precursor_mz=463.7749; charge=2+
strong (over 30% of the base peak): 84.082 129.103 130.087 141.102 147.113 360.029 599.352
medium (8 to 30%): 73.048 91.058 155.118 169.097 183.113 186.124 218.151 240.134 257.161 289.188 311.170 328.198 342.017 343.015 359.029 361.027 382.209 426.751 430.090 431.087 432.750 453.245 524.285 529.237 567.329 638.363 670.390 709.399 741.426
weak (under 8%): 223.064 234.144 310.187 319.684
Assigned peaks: 84.08: imm. K-17, 129.10: y1-18, 130.09: y1-17, 141.10: AP-28 internal, 147.11: y1, 169.10: AP internal, 218.15: y2, 240.13: b2-17, 257.16: b2, 289.19: y3, 310.19: b3-18, 311.17: b3-17, 319.68: b7^2, 328.20: b3, 382.21: b9-17^2, 453.25: PAAAAA internal, 567.33: b6, 599.35: y7, 638.36: b7, 670.39: y8, 709.40: b8, 741.43: y9
Rank 1: K[+57.0215]AAPAAAAAK
Probability correct: 80%
Other contenders: [+57.0215]-KAAPAAAAAK - 10%
Localization is not certain.
Source protein: Large ribosomal subunit protein eL22 (RpL22, P50887)
Position in protein: 23-32

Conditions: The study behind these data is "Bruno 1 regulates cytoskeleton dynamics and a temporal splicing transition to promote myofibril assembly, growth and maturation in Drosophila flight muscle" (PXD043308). The material is from Drosophila melanogaster. Conditions of this sample: material: flight muscle. Protease for the digest: trypsin. How were the spectra acquired? On Q Exactive HF, using HCD.